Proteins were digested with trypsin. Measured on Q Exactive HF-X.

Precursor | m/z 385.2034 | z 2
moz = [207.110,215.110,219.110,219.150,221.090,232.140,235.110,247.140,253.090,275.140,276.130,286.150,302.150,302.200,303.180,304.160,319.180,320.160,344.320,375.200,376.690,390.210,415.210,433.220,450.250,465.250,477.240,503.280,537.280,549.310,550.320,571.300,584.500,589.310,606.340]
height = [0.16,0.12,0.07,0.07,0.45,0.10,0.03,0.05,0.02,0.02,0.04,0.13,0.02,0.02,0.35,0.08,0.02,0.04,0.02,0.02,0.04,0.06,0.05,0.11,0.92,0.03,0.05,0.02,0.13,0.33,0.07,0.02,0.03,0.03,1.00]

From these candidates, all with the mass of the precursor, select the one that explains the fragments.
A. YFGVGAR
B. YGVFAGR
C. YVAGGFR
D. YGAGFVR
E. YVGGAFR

(B)
Matched b and y ions per candidate: 2 for A, 7 for B, 1 for C, 3 for D and 3 for E.

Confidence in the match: very strong, 99%
Identified fragments: [(232.14, "y(2)+"), (303.18, "y(3)+"), (450.25, "y(4)+"), (549.31, "y(5)+"), (606.34, "y(6)+"), (221.09, "b(2)+"), (320.16, "b(3)+"), (215.11, "y(2)-NH3+"), (286.15, "y(3)-NH3+"), (433.22, "y(4)-NH3+"), (589.31, "y(6)-NH3+"), (302.15, "b(3)-H2O+"), (376.69, "parent-NH3++"), (375.20, "int. GVFA")]